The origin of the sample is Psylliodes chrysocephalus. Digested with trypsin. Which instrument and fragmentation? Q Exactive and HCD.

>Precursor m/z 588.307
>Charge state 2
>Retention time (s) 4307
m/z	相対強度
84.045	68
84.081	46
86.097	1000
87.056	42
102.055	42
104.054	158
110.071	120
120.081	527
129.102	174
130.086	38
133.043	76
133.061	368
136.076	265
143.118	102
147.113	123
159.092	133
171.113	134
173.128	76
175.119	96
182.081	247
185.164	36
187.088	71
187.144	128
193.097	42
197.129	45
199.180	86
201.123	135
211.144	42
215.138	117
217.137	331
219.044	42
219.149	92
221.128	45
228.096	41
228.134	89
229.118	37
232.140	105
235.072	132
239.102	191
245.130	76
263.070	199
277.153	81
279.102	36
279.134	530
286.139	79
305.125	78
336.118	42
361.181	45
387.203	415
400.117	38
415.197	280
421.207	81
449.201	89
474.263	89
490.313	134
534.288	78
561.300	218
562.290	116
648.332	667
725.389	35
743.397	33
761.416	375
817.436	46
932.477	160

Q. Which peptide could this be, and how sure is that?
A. (pyro)-QGFVLSSIEGR (confidence 99%)

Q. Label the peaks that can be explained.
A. a1 at 84.045, imm. L/I at 86.097, imm. E at 102.055, imm. F at 120.081, y1 at 175.119, y2 at 232.140, y3 at 361.181, a4 at 387.203, b4 at 415.197, y4 at 474.263, y5 at 561.300, y6 at 648.332, y7-H2O at 743.397, y7 at 761.416

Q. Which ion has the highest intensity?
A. Ion: imm. L/I. m/z: 86.097. Corresponds to the immonium ion of leucine or isoleucine.

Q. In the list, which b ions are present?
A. b4.

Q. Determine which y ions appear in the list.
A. y1, y2, y3, y4, y5, y6 and y7.

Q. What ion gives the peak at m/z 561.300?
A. Assignment for m/z 561.300: y5, i.e. the last 5 residues (SIEGR), charge 1+.